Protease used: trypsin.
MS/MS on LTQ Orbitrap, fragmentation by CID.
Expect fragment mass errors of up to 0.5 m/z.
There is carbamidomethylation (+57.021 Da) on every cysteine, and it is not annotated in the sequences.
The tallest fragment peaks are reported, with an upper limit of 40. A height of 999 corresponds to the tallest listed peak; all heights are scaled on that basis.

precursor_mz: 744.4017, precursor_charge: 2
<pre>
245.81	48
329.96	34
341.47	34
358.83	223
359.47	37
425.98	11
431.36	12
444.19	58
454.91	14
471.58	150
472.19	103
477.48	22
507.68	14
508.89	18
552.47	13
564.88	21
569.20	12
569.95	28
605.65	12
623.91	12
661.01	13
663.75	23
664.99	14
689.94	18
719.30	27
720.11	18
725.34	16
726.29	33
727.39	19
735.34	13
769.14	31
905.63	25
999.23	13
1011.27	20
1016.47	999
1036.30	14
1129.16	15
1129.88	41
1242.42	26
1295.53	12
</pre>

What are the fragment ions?
y6 = 719.30, y9 = 1016.47, y11 = 1242.42, b2 = 245.81, b3 = 358.83, b4 = 472.19, b7 = 769.14, a4 = 444.19

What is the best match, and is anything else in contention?
1. MNLIPTVIEQSSR: secure

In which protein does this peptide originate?
ATP-dependent Clp protease proteolytic subunit (clpP, A0A2T5IN87), residues 1 to 13.